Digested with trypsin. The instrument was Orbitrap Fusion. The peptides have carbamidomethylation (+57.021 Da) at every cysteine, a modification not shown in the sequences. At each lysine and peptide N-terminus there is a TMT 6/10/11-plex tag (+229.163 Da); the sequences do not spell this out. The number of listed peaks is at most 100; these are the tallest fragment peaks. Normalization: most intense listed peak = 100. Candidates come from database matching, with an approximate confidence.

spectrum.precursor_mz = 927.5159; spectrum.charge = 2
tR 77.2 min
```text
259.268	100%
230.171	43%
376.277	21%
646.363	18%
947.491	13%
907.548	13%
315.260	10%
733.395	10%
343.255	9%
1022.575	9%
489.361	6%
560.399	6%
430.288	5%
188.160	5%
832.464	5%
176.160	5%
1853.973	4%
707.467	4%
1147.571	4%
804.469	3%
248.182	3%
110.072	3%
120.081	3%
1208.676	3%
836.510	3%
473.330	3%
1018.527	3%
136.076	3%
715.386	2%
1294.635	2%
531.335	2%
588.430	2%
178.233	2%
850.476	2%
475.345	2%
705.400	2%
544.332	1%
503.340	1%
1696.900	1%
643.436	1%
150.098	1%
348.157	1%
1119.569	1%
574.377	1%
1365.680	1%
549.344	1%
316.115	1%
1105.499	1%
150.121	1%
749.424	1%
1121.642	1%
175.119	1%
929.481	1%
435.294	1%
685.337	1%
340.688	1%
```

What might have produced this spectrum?
ISTDSVN(+0.98)AEFALK
Confidence in the match: near certain

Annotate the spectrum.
[(230.171, "cleaved tag"), (376.277, "y1"), (646.363, "b4"), (947.491, "b7"), (907.548, "y6"), (315.260, "a1"), (733.395, "b5"), (343.255, "b1"), (1022.575, "y7"), (489.361, "y2"), (560.399, "y3"), (430.288, "b2"), (832.464, "b6"), (707.467, "y4"), (1147.571, "b9"), (804.469, "a6"), (120.081, "immonium F"), (1208.676, "y9"), (836.510, "y5"), (1018.527, "b8"), (715.386, "b5-H2O"), (1294.635, "b10"), (531.335, "b3"), (705.400, "a5"), (503.340, "a3"), (348.157, "internal-AEF"), (1119.569, "a9"), (1365.680, "b11"), (316.115, "internal-N(+0.98)AE"), (1121.642, "y8"), (929.481, "b7-H2O")]

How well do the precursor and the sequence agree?
Calc. m/z 927.5167, error -0.8 ppm.